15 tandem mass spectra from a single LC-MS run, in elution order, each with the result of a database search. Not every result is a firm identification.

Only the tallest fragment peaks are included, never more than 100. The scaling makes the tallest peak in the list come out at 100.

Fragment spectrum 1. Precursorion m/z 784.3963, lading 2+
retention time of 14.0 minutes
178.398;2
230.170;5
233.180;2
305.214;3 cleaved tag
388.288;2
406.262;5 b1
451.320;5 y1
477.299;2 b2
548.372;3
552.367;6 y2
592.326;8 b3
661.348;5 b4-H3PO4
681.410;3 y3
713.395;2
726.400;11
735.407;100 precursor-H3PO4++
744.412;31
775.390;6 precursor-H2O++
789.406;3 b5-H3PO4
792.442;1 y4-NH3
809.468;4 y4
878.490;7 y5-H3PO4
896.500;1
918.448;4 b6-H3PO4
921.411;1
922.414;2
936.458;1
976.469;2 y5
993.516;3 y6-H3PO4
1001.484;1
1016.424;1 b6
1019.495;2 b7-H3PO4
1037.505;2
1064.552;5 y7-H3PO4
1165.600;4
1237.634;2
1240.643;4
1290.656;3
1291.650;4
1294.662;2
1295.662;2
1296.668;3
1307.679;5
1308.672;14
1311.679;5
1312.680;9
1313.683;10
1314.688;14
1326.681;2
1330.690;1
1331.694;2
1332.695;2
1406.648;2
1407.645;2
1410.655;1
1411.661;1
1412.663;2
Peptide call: (+304.21)-TADS(+79.97)QETK(+304.21)
ID confidence: 0.99
Alternatives: none

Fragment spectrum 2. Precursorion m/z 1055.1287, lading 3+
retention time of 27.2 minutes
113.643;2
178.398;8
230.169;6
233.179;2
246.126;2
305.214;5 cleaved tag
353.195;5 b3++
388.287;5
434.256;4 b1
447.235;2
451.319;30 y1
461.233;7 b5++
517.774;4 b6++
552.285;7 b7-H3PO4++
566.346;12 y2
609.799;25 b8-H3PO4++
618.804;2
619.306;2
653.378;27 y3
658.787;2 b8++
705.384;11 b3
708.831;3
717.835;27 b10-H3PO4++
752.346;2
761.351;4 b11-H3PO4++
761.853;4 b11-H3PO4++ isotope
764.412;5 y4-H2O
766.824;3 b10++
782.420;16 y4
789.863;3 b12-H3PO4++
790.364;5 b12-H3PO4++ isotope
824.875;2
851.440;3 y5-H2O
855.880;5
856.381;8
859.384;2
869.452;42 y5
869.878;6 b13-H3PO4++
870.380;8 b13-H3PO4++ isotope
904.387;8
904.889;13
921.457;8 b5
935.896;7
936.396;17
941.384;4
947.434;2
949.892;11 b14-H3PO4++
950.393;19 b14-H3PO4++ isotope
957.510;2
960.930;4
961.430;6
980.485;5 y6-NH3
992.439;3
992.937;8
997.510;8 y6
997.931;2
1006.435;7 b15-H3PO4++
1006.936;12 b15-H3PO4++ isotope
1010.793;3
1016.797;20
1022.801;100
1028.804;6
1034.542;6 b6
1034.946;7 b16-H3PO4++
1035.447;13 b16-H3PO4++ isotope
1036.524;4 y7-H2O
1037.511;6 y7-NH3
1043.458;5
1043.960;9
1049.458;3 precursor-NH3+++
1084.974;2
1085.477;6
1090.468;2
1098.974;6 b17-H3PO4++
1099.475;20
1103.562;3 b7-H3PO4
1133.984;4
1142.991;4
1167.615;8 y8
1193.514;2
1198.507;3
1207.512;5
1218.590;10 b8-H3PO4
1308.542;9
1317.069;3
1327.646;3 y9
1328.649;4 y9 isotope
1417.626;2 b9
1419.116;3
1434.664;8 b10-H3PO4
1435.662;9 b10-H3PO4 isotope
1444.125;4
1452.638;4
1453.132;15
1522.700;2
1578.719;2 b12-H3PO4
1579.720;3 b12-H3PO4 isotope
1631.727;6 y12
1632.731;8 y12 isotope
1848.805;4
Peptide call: (+304.21)-ERDSELS(+79.97)DTDSGC(+57.02)C(+57.02)LGQSESDK(+304.21)
ID confidence: 0.99
Alternatives: none

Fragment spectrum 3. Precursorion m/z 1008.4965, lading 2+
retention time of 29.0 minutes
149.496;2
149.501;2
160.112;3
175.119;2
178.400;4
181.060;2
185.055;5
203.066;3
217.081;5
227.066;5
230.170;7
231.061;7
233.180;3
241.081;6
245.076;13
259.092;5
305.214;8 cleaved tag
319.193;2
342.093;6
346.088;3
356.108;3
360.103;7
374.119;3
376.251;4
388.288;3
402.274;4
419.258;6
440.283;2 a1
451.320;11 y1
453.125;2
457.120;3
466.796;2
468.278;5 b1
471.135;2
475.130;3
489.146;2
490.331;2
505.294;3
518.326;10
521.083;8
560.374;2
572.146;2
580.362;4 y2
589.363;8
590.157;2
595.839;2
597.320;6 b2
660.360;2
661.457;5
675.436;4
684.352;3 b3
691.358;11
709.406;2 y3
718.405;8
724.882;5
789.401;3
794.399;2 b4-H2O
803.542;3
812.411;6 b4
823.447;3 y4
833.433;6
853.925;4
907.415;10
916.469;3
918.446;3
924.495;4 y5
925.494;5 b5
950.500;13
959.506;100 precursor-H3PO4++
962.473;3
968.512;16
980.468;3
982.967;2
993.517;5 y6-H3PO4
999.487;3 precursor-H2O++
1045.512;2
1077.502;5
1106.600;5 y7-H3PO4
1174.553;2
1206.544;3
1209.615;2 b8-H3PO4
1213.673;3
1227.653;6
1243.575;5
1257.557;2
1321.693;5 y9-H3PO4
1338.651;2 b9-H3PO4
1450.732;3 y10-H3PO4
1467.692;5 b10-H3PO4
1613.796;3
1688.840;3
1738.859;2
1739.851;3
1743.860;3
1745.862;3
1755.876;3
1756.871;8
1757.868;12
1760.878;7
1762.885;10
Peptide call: (+304.21)-YESQLS(+79.97)TNEEK(+304.21)
ID confidence: 0.95
Alternatives: none

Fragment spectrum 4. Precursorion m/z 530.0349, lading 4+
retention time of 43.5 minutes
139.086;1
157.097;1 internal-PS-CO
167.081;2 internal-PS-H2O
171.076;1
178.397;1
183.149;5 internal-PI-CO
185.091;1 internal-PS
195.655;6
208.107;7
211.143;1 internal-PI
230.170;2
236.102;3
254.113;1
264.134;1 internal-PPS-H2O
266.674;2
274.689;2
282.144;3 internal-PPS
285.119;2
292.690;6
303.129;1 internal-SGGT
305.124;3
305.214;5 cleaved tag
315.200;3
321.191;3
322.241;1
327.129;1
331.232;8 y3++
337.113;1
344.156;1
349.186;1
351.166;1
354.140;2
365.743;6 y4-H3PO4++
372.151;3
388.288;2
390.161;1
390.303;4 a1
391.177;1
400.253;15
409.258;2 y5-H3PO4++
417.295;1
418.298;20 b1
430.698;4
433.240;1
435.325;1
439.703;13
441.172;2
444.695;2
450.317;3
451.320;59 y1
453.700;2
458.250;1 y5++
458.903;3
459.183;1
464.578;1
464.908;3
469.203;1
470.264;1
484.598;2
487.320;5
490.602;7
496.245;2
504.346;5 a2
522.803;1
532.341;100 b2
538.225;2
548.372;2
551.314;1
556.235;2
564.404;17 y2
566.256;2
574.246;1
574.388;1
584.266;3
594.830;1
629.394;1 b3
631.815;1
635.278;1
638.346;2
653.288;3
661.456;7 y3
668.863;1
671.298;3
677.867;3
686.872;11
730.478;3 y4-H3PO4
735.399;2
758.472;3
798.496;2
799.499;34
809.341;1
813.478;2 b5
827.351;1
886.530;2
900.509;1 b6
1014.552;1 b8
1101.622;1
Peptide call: (+304.21)-INPPSSGGTSSS(+79.97)PIK(+304.21)
ID confidence: 0.98
Alternatives: none

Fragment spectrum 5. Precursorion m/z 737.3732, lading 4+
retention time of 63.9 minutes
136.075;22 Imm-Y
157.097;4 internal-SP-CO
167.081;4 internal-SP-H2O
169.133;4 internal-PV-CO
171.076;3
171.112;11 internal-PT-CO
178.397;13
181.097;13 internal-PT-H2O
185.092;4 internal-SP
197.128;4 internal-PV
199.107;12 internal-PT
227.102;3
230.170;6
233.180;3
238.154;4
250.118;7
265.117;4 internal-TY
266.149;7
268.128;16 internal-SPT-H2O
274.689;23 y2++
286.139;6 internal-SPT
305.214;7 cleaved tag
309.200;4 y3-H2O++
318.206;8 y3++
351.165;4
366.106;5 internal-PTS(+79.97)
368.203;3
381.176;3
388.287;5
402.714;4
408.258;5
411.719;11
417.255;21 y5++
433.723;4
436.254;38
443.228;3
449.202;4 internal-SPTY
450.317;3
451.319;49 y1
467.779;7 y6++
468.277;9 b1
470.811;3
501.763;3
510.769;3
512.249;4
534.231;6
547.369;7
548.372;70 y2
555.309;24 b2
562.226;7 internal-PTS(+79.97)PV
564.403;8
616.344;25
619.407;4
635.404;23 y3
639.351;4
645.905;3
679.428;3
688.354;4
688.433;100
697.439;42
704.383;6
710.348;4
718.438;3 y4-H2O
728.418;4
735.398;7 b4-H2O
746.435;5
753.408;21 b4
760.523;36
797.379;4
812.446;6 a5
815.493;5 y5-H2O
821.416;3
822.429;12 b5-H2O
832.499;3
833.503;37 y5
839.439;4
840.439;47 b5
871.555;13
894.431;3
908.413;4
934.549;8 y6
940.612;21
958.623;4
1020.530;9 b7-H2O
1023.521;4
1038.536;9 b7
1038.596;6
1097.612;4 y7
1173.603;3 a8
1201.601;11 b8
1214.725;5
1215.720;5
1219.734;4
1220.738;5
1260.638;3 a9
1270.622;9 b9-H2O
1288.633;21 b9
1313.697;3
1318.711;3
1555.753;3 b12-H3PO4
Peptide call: (+304.21)-YSPTSPTYSPTS(+79.97)PVYTPTSPK(+304.21)
ID confidence: 0.80
Alternatives: (+304.21)-YSPTSPTYSPT(+79.97)SPVYTPTSPK(+304.21), 0.10; (+304.21)-YSPTSPTYS(+79.97)PTSPVYTPTSPK(+304.21), 0.10

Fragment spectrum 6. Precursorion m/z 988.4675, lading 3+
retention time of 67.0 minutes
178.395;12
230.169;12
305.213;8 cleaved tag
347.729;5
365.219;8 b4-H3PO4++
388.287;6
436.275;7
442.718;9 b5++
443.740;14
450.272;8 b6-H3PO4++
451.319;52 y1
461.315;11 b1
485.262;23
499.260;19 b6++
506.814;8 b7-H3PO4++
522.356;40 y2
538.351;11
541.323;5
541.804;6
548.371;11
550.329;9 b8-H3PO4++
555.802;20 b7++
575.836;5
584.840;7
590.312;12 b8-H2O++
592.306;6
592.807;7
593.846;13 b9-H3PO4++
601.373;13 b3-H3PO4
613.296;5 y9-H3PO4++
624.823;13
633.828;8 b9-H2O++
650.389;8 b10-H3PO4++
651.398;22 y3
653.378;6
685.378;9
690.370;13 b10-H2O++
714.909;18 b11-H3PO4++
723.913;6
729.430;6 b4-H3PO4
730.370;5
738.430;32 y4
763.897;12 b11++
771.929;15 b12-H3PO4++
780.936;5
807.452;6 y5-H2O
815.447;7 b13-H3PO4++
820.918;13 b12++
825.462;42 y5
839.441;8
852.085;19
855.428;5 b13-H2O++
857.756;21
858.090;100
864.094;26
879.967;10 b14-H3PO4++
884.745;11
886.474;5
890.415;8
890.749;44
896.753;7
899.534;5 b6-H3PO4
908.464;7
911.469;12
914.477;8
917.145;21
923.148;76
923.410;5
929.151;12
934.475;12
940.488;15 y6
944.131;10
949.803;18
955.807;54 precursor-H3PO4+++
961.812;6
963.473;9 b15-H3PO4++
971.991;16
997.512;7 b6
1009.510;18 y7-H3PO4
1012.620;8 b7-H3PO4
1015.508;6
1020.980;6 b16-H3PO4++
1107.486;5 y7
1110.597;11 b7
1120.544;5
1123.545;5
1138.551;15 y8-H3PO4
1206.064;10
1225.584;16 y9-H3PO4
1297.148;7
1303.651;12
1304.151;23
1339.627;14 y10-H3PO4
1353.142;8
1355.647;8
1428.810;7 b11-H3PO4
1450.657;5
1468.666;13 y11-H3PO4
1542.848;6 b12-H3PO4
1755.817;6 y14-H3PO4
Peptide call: (+304.21)-RAS(+79.97)QGLLSSIENSES(+79.97)DSSEAK(+304.21)
ID confidence: 0.99
Alternatives: none

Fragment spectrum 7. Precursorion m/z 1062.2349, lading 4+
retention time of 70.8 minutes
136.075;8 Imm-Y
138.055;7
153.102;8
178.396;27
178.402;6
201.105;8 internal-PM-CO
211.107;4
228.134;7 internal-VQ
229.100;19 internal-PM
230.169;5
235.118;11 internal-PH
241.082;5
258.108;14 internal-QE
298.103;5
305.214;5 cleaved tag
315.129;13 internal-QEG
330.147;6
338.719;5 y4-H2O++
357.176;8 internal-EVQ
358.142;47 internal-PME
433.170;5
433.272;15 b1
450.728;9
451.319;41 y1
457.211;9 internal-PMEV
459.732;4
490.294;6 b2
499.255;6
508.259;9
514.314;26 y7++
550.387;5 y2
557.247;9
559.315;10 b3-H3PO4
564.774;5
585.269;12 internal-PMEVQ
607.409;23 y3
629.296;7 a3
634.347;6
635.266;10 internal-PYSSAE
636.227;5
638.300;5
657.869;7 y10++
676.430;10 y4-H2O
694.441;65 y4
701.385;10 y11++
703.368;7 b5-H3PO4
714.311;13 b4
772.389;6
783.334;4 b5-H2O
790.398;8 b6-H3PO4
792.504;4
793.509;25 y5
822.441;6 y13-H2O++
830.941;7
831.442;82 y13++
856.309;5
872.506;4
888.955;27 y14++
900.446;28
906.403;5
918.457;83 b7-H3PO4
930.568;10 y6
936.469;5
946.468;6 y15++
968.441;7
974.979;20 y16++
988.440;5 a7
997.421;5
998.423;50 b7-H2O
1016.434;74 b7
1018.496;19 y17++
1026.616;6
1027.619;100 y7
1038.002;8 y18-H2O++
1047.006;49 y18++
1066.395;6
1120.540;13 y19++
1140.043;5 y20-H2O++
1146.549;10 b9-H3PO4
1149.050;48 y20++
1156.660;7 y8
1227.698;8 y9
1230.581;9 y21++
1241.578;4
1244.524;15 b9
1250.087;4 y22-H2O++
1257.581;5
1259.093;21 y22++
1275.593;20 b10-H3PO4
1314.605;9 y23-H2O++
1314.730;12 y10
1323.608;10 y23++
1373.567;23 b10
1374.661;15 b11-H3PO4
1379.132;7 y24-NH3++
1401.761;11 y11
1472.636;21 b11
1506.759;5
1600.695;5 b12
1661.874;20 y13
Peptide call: (+304.21)-QGS(+79.97)GSSQPMEVQEGYGFGSGDDPYSSAEPHVSGVK(+304.21)
ID confidence: 0.90
Alternatives: (+304.21)-QGSGS(+79.97)SQPMEVQEGYGFGSGDDPYSSAEPHVSGVK(+304.21), 0.10

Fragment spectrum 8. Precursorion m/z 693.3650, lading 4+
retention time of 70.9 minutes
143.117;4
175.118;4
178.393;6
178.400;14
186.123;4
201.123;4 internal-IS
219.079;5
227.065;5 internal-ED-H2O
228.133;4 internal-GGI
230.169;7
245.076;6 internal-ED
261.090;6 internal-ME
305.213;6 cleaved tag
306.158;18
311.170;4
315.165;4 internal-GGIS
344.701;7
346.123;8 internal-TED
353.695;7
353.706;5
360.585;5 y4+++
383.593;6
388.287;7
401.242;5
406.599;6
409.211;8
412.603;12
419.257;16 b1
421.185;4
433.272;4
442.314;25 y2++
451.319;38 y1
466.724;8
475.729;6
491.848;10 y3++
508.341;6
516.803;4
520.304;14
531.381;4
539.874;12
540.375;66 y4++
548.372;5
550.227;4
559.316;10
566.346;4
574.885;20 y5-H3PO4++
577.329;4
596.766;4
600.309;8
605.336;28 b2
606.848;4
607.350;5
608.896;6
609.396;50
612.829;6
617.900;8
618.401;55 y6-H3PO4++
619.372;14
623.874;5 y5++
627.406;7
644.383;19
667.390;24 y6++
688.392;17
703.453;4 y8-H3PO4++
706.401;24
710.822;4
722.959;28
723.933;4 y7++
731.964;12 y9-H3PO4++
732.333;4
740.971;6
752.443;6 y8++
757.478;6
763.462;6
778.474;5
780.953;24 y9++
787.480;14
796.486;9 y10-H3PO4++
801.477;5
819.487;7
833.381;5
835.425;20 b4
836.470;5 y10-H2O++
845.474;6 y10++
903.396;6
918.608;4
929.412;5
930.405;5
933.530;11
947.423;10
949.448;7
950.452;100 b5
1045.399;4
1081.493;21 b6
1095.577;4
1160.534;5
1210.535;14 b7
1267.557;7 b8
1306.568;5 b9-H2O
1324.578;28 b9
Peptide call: (+304.21)-NWTEDMEGGISS(+79.97)PVK(+304.21)K(+304.21)
ID confidence: 0.99
Alternatives: none

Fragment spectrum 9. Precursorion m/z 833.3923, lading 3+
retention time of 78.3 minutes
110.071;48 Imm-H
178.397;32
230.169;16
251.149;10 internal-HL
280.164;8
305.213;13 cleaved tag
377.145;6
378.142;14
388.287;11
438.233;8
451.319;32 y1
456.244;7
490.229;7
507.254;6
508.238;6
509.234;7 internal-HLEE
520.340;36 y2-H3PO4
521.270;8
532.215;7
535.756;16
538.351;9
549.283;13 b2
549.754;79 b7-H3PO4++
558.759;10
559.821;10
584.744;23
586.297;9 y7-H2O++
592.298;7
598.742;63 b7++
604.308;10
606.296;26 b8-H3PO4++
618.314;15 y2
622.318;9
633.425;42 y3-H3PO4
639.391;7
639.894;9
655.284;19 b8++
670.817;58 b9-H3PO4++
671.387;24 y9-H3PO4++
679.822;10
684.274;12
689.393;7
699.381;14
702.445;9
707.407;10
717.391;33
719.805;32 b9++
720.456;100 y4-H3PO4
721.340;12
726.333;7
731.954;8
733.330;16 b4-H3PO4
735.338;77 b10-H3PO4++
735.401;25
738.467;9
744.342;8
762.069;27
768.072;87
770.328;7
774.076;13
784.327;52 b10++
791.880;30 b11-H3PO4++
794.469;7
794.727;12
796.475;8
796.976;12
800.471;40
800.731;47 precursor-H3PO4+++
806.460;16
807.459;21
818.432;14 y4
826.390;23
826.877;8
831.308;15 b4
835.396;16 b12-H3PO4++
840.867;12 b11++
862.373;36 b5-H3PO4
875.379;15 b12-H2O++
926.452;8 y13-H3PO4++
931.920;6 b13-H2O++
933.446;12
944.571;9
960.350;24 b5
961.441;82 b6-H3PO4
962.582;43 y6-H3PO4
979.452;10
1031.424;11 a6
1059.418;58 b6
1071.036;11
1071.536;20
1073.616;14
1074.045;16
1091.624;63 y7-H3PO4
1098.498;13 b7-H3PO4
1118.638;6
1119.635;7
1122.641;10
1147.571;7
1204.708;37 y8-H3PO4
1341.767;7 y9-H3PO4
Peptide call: (+304.21)-EDS(+79.97)DEVHLEELSLS(+79.97)K(+304.21)
ID confidence: 0.98
Alternatives: none

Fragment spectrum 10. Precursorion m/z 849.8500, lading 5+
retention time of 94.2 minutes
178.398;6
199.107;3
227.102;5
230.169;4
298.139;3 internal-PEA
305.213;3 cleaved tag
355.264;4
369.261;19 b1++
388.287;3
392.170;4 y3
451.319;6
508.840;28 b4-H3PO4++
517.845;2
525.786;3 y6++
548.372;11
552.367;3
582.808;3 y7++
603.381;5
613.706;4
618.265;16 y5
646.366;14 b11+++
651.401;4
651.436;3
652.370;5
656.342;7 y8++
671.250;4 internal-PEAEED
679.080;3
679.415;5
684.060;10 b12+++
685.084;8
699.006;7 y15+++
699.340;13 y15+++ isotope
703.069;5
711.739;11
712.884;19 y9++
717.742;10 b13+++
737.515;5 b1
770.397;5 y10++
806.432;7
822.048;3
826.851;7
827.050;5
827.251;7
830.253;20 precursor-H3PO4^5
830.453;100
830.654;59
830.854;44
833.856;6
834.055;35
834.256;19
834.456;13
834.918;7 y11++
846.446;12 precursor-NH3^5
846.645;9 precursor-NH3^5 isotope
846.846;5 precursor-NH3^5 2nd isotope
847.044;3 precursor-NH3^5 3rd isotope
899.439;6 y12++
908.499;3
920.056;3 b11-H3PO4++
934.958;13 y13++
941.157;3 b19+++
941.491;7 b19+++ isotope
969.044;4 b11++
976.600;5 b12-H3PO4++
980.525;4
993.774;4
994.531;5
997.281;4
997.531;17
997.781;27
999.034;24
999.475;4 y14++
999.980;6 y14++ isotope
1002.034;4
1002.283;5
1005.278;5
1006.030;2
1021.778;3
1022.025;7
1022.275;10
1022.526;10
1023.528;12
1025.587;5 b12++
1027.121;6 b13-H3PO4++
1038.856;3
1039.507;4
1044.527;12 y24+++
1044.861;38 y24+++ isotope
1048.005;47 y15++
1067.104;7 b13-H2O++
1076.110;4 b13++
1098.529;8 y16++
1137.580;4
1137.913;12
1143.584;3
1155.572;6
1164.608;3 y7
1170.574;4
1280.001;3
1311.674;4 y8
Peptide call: (+304.21)-K(+304.21)PLS(+79.97)PVRDNIQLTPEAEEDIFNK(+304.21)PEC(+57.02)GR
ID confidence: 0.99
Alternatives: none

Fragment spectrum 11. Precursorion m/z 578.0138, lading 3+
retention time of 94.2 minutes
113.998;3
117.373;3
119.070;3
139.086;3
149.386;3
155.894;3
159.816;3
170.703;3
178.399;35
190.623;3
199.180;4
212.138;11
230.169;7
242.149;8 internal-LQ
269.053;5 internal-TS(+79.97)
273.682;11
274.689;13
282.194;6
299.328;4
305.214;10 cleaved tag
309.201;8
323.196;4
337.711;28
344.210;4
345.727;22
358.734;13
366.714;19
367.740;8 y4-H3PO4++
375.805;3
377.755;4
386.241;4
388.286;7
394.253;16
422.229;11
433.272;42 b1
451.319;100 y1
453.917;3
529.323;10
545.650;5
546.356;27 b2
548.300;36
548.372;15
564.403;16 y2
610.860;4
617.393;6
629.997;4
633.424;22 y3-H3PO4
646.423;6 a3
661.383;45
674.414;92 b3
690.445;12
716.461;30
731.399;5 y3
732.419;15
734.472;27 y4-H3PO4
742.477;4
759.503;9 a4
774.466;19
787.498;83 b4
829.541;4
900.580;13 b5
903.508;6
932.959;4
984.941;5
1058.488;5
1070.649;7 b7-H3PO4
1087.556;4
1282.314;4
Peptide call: (+304.21)-QLQLITS(+79.97)LK(+304.21)
ID confidence: 0.99
Alternatives: none

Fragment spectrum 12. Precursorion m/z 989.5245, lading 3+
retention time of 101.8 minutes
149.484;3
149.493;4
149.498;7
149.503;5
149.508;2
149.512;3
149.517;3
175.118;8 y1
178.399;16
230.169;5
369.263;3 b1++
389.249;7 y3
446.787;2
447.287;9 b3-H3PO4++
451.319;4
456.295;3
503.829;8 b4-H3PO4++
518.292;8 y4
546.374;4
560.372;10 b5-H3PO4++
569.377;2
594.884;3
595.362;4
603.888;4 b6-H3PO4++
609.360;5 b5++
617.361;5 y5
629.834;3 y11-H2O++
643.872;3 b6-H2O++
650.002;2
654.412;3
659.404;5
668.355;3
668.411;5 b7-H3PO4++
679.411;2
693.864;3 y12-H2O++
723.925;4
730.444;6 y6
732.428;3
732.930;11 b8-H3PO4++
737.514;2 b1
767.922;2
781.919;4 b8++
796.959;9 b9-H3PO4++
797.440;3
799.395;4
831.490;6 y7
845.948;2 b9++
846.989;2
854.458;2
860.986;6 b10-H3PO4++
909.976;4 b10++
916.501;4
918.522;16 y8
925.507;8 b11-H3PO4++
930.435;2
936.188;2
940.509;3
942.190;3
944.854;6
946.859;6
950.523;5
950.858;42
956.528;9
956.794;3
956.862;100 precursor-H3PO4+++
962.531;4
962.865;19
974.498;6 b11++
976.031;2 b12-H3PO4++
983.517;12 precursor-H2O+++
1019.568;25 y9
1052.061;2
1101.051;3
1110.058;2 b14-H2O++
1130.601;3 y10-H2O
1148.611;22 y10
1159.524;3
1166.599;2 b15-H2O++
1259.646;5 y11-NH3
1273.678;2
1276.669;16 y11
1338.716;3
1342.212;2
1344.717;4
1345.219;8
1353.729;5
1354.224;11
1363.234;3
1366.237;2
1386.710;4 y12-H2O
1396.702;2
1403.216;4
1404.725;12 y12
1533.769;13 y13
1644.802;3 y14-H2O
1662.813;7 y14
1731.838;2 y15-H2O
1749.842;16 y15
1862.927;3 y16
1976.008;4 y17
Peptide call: (+304.21)-K(+304.21)SS(+79.97)LLSEEQQETSTLVETIR
ID confidence: 0.55
Alternatives: (+304.21)-K(+304.21)S(+79.97)SLLSEEQQETSTLVETIR, 0.40

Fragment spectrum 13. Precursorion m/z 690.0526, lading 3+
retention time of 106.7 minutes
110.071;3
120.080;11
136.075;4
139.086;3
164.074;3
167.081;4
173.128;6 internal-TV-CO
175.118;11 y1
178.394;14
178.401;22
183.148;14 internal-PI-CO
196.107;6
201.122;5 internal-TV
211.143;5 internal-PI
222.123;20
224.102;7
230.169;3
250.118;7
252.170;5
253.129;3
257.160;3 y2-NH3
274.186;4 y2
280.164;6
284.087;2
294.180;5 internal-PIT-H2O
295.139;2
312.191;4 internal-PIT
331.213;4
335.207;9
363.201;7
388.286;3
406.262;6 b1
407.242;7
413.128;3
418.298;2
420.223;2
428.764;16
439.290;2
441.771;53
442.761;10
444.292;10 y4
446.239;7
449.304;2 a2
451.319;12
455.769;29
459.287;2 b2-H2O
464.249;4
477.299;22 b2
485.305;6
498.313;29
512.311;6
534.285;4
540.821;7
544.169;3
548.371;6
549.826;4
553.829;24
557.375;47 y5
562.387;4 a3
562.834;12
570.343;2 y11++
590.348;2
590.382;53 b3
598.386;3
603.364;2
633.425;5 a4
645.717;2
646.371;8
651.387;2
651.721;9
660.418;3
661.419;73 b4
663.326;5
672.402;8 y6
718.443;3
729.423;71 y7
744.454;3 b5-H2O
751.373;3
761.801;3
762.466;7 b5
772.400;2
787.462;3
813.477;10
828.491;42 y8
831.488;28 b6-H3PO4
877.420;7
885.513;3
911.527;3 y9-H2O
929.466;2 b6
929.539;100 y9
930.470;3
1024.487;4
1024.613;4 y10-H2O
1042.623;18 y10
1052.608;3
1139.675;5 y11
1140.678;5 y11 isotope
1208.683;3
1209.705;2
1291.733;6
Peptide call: (+304.21)-TALATS(+79.97)PITVGDLGIVR
ID confidence: 0.99
Alternatives: none

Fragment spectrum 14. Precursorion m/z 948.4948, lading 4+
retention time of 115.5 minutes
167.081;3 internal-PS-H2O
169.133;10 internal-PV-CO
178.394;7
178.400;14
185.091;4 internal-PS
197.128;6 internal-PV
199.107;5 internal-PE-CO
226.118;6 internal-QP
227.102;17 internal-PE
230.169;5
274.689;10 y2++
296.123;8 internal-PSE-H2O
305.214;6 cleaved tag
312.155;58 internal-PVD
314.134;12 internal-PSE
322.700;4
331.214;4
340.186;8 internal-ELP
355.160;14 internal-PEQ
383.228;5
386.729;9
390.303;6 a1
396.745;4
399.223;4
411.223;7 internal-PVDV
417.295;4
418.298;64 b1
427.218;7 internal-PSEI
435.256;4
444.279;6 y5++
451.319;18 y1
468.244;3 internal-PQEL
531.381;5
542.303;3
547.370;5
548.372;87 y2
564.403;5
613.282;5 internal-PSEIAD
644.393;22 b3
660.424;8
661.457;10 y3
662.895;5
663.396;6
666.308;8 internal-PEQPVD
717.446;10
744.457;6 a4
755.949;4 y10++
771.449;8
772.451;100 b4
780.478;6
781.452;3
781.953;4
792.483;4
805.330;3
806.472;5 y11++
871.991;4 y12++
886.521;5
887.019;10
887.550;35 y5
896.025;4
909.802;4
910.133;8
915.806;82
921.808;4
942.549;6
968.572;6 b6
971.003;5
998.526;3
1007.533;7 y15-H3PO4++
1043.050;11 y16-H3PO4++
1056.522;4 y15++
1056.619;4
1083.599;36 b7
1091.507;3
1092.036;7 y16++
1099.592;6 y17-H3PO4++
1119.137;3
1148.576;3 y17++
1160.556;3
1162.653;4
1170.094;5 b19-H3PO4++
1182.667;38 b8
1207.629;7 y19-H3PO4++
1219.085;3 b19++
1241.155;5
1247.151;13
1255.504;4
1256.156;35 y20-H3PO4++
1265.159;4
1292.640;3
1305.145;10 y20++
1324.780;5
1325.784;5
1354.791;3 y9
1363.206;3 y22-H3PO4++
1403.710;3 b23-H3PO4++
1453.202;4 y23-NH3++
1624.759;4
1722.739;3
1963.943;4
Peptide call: (+304.21)-LPEQPVDVPSEIADS(+79.97)SMTRPQELPELPK(+304.21)
ID confidence: 0.55
Alternatives: (+304.21)-LPEQPVDVPSEIADSS(+79.97)MTRPQELPELPK(+304.21), 0.45

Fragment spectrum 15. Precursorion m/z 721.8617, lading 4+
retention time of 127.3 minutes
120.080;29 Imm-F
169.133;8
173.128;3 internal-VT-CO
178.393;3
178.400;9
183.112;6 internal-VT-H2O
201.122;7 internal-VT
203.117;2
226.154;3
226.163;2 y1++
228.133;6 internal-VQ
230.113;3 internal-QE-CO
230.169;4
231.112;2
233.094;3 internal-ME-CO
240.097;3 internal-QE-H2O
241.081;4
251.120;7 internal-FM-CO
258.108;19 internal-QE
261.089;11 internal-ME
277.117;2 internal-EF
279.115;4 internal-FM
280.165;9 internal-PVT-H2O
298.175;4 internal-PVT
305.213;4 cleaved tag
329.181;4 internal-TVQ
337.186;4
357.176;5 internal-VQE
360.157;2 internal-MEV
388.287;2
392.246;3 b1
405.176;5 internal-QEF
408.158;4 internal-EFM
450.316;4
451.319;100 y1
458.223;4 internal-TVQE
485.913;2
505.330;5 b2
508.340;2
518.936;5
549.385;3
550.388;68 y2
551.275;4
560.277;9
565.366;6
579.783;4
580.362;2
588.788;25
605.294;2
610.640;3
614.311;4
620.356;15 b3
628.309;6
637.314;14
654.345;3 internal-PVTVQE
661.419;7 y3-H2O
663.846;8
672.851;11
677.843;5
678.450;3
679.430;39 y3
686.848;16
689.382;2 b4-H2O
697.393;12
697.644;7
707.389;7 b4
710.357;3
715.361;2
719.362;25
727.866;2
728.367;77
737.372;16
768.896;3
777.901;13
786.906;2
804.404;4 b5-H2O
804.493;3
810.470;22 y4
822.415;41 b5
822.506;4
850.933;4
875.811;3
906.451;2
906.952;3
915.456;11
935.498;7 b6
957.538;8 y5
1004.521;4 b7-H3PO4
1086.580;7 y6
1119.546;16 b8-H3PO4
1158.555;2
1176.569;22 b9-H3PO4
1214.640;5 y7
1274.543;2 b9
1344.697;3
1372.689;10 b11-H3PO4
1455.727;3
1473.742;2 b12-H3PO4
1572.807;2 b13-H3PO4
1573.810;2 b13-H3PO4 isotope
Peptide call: (+304.21)-SLDSDLS(+79.97)DGPVTVQEFMEVK(+304.21)
ID confidence: 0.99
Alternatives: none

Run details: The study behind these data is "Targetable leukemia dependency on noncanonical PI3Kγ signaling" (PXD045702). Source organism: Homo sapiens. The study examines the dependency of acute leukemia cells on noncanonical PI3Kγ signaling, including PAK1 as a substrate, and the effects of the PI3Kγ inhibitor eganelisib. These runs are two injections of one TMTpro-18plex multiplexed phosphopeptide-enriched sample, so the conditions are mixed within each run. Sample conditions: extract: phosphopeptide enrichment (Fe-NTA). Peptides were produced with trypsin as the protease. Mass spectrometer: Orbitrap Fusion Lumos. Fragmentation method: HCD.